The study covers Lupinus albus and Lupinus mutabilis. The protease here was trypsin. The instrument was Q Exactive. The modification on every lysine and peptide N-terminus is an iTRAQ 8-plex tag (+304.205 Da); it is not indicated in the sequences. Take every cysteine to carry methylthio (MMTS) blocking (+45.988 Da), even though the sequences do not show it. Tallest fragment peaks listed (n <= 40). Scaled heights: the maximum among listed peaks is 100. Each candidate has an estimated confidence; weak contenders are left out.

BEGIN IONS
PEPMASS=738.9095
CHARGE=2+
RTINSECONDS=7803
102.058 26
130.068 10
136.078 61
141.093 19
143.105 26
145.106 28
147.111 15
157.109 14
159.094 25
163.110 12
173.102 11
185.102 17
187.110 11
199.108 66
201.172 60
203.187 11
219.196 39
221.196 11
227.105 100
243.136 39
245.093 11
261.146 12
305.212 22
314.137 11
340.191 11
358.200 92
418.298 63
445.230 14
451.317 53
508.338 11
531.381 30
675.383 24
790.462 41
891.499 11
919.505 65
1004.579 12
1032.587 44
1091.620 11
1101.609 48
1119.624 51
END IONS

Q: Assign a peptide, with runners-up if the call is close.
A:
1. LLGSDELSPEL [secure, 99%]

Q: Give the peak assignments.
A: 199.108 (int. PE-28), 227.105 (int. PE), 243.136 (y2-18), 261.146 (y2), 305.212 (cleaved tag), 314.137 (int. SPE), 340.191 (y3-18), 358.200 (y3), 418.298 (b1), 445.230 (y4), 531.381 (b2), 790.462 (b5), 919.505 (b6), 1032.587 (b7), 1101.609 (b8-18), 1119.624 (b8)

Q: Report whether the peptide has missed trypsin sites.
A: None were missed.